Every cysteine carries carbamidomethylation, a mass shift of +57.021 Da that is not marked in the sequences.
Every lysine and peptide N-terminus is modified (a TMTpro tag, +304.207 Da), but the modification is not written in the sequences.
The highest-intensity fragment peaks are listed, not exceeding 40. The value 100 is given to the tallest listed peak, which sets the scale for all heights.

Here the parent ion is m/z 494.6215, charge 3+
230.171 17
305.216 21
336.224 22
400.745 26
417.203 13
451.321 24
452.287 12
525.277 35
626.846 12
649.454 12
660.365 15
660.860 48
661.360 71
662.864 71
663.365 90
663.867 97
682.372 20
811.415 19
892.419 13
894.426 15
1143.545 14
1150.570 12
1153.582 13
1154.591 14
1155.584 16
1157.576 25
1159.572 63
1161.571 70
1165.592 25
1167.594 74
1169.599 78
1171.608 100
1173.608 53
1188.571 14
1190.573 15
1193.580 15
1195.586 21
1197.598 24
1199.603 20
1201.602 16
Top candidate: FTEEVVK with a sodium ion in place of a proton (+21.982 Da); the site is not settled
Conf.: low
Competing matches: none in contention
Precursor neutral mass: 1480.843 Da
Matched peaks: 400.745: y4(2+), 451.321: y1, 305.216: intact tag, 682.372: b3, 452.287: b1, 649.454: y3

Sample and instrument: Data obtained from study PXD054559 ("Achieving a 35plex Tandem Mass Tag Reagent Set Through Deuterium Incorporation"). The sample was taken from Homo sapiens. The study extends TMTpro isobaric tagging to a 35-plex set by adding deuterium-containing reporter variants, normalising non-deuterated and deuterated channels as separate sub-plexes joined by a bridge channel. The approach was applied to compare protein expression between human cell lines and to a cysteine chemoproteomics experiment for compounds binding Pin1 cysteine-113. The sample: material: cells. Proteolysis was carried out with trypsin. Acquired with HCD fragmentation.